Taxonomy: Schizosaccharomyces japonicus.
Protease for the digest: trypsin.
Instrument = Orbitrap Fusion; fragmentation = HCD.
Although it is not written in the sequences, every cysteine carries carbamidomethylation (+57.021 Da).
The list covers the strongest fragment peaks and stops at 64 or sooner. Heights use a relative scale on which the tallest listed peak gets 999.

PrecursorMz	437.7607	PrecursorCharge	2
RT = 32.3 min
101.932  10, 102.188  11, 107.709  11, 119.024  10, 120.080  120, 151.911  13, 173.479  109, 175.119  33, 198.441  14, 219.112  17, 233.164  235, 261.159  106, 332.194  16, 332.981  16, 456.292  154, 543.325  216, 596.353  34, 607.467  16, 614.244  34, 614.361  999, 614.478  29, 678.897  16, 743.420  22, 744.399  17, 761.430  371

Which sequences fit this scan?
IFASPIAR (prob. 99%)

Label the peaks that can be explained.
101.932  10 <?>, 102.188  11 <?>, 107.709  11 <?>, 119.024  10 <?>, 120.080  120 <F immonium>, 151.911  13 <?>, 173.479  109 <?>, 175.119  33 <y1>, 198.441  14 <?>, 219.112  17 <int FA>, 233.164  235 <a2>, 261.159  106 <b2>, 332.194  16 <b3>, 332.981  16 <?>, 456.292  154 <y4>, 543.325  216 <y5>, 596.353  34 <y6-H2O>, 607.467  16 <?>, 614.244  34 <?>, 614.361  999 <y6>, 614.478  29 <?>, 678.897  16 <?>, 743.420  22 <y7-H2O>, 744.399  17 <y7-NH3>, 761.430  371 <y7>

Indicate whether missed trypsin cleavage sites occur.
Zero.